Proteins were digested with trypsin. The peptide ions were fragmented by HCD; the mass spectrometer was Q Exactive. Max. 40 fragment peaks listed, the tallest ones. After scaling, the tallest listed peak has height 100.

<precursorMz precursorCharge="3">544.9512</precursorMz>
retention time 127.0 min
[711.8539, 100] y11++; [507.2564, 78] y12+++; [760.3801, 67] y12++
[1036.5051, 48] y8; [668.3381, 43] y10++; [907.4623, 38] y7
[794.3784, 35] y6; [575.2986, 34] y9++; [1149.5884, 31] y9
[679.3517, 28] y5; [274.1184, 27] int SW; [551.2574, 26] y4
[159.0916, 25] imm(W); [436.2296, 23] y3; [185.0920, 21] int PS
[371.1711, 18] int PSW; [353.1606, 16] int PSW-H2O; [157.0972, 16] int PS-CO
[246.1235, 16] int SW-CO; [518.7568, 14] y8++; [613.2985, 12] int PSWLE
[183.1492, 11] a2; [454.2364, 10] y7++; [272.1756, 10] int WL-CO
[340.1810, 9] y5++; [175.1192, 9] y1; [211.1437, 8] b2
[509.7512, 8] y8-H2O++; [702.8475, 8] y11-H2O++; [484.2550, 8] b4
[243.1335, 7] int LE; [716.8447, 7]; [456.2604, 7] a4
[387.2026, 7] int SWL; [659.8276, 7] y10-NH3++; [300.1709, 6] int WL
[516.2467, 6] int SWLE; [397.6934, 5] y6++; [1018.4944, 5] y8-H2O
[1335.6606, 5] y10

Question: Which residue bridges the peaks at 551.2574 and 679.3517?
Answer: The residue matching the gap of 128.0943 is lysine (K), residue mass 128.0950.

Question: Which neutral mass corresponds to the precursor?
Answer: Subtract 1.00728 from the m/z and multiply the result by 3: 1631.832 Da.

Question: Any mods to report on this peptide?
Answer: No.

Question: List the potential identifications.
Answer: IPSWLELDKDNFR
Conf.: high, 99%